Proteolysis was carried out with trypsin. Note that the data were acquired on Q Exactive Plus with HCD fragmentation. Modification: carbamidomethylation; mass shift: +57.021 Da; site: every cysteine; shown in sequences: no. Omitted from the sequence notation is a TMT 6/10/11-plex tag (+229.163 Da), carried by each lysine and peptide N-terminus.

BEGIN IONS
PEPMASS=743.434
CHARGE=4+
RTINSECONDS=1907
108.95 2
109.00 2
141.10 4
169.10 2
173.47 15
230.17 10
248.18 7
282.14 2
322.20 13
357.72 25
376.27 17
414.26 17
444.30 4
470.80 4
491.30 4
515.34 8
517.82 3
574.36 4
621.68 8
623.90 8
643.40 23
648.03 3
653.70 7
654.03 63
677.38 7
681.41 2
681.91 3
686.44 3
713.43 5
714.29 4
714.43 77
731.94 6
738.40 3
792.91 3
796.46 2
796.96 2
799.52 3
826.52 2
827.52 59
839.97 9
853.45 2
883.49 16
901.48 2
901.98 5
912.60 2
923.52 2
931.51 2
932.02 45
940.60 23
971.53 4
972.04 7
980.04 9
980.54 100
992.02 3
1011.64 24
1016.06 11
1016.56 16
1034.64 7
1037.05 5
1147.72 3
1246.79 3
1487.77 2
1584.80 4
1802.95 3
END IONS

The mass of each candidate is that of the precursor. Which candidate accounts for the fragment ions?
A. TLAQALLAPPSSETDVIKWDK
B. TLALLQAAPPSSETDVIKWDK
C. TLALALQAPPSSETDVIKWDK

A = TLAQALLAPPSSETDVIKWDK. The matched b and y ions number 26 for A, 23 for B and 23 for C.

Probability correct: 99%
Labelled peaks: y1 = 376.27, y2 = 491.30, y3 = 677.38, y4 = 1034.64, y4++ = 517.82, y5 = 1147.72, y5++ = 574.36, y6 = 1246.79, y6++ = 623.90, y7++ = 681.41, y8++ = 731.94, y9++ = 796.46, y10++ = 839.97, y11++ = 883.49, y12++ = 932.02, y12+++ = 621.68, y13++ = 980.54, y13+++ = 654.03, y14++ = 1016.06, b2 = 444.30, b3 = 515.34, b4 = 643.40, b5 = 714.43, b6 = 827.52, b7 = 940.60, b8 = 1011.64, y13-H2O++ = 971.53, y13-NH3++ = 972.04, a5 = 686.44, a6 = 799.52, a7 = 912.60, internal AP-CO = 141.10, internal AP = 169.10, internal PPS = 282.14, tag ion = 230.17, y7++ isotope = 681.91, y9++ isotope = 796.96, y14++ isotope = 1016.56